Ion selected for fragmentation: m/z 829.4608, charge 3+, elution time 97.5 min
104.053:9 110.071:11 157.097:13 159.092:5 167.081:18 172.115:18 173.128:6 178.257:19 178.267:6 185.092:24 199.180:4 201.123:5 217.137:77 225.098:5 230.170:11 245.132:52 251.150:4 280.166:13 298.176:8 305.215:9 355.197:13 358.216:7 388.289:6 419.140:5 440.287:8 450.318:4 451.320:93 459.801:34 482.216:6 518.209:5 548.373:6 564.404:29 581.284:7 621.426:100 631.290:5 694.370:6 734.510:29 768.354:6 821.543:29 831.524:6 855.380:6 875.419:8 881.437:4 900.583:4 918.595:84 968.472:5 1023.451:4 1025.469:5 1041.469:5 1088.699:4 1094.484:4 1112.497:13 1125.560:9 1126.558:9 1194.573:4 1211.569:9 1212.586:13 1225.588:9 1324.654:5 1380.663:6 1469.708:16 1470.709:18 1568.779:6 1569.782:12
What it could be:
#1 MLISSEDVLHSWAVPSLGLK(tmtpro): very high
Mods: a TMTpro tag on K20 | Chemical formula: C107[13C]7H185N25[15N]2O32S | Calculated monoisotopic mass: 2485.3575 Da | Mass error: +1.2 ppm | Precursor neutral mass: 2485.361 Da
Assignments:
104.053 9 M immonium
110.071 11 H immonium
157.097 13 int. PS-CO
159.092 5 W immonium
167.081 18 int. PS-H2O
172.115 18 none
173.128 6 int. IS-CO
178.257 19 none
178.267 6 none
185.092 24 int. PS
199.180 4 none
201.123 5 int. IS
217.137 77 a2+
225.098 5 int. HS
230.170 11 none
245.132 52 b2+
251.150 4 int. LH
280.166 13 int. PSL-H2O
298.176 8 int. PSL
305.215 9 tag ion
355.197 13 int. AVPS
358.216 7 b3+
388.289 6 none
419.140 5 int. SSED
440.287 8 none
450.318 4 none
451.320 93 y1+
459.801 34 y6++
482.216 6 int. HSWA
518.209 5 none
548.373 6 none
564.404 29 y2+
581.284 7 none
621.426 100 y3+
631.290 5 none
694.370 6 none
734.510 29 y4+
768.354 6 none
821.543 29 y5+
831.524 6 none
855.380 6 none
875.419 8 b8+
881.437 4 none
900.583 4 y6-H2O+
918.595 84 y6+
968.472 5 none
1023.451 4 none
1025.469 5 none
1041.469 5 none
1088.699 4 y8+
1094.484 4 none
1112.497 13 none
1125.560 9 b10+
1126.558 9 b10+ iso1
1194.573 4 b11-H2O+
1211.569 9 none
1212.586 13 b11+
1225.588 9 none
1324.654 5 none
1380.663 6 b12-H2O+
1469.708 16 b13+
1470.709 18 b13+ iso1
1568.779 6 b14+
1569.782 12 b14+ iso1

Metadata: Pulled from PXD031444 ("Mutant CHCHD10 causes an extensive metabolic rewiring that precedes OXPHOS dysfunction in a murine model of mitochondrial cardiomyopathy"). Species: Mus musculus. Experimental condition: material: heart. Protein cleavage by trypsin. Mass spectrometer Orbitrap Fusion Lumos, fragmentation HCD.